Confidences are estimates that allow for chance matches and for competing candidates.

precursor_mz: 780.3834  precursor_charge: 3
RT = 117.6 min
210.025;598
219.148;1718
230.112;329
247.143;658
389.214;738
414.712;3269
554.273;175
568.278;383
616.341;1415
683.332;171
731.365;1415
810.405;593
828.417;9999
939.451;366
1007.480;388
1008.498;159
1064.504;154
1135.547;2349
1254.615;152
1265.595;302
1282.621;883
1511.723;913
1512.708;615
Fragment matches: 389.214 = y3, 616.341 = y6, 731.365 = y7, 828.417 = y8, 414.712 = y8^2, 247.143 = b2, 1064.504 = b9, 1135.547 = b10, 568.278 = b10^2, 1282.621 = b11, 1511.723 = b13, 939.451 = y9-NH3, 1265.595 = b11-NH3, 683.332 = b12-H2O^2, 219.148 = a2, 1254.615 = a11, 230.112 = internal-TQ, 554.273 = internal-FSYR
Leading candidate: VFSYRQPEGAFTQPN[Deamidated]GAVNQK
Confidence in the match: 90%
PTMs: deamidation on N15; Formula: C104H155N29O33; Error: -2.5 ppm; Share of listed intensity explained: 92%; Protein match: tRNA/tmRNA (uracil-C(5))-methyltransferase (trmA, Q88E14); Protein positions: 173-193; Taxon: Pseudomonas putida

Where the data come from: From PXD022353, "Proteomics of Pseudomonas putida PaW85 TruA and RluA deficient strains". Derived from Pseudomonas putida KT2440. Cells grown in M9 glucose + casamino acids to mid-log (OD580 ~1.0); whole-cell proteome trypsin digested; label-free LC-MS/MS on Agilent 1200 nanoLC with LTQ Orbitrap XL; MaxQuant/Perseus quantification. Recorded for this sample: strain: PaW85 (KT2440 isogenic); material: whole cells; genotype: truA deletion; medium: M9 glucose + casamino acids; time: mid-log phase. The sample was digested using trypsin. Instrument of acquisition: LTQ Orbitrap XL.